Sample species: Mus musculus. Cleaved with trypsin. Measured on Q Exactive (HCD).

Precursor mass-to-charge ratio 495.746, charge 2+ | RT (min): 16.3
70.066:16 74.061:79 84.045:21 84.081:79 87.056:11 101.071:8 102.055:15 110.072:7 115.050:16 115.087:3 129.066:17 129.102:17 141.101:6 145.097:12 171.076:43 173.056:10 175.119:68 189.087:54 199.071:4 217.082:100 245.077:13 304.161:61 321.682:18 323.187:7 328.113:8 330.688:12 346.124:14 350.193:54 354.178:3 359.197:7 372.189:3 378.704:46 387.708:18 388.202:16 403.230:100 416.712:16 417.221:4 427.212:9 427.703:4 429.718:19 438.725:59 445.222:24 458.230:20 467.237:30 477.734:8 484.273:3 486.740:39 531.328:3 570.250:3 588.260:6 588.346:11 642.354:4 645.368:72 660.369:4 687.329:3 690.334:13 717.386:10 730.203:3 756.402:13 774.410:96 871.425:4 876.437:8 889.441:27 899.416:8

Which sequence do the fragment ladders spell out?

Precursor m/z 495.746, charge 2+, neutral mass 989.477 Da.

Series: y; read from: C-terminus; start: water plus a proton (19.018):
y1 175.119: +156.101 = R
y2 304.161: +129.042 = E
y3 403.230: +99.069 = V
y ion 645.368: +242.138 = a gap that could be E + L/I, or K + N
y ion 774.410: +129.042 = E
y ion 889.441: +115.031 = D
Delta (MH+ - last y): 101.04 = T

b series, reading in from the N-terminus, initial value a proton (1.007):
b2 217.082: +216.075 = a gap that could be D + T, or E + S
b3 346.124: +129.042 = E
b ion 588.260: +242.136 = a gap that could be E + L/I, or K + N
b ion 687.329: +99.069 = V
Spacing between the final b ion and MH+ minus water: 285.15 = a gap that could be E + R, or V + W

From these steps alone: TDE<242.136>VER.

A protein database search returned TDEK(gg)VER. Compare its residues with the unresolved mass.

242.136 Da is K(gg), whose residues add up to 242.138.
Peptide mass: 989.478 Da (calculated).

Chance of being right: 0.99
Annotation: 74.06 is a_1, 84.05 is imm. E-H2O, 102.06 is imm. E, 175.12 is y_1, 189.09 is a_2, 199.07 is b_2-H2O, 217.08 is b_2, 245.08 is internal DE, 304.16 is y_2, 323.19 is y_4^2, 328.11 is b_3-H2O, 346.12 is b_3, 354.18 is internal EK(gg)-H2O, 372.19 is internal EK(gg), 378.70 is y_5-H2O^2, 387.71 is y_5^2, 403.23 is y_3, 445.22 is y_6^2, 486.74 is parent-H2O^2, 570.25 is b_4-H2O, 588.26 is b_4, 645.37 is y_4, 687.33 is b_5, 756.40 is y_5-H2O, 774.41 is y_5, 871.43 is y_6-H2O, 889.44 is y_6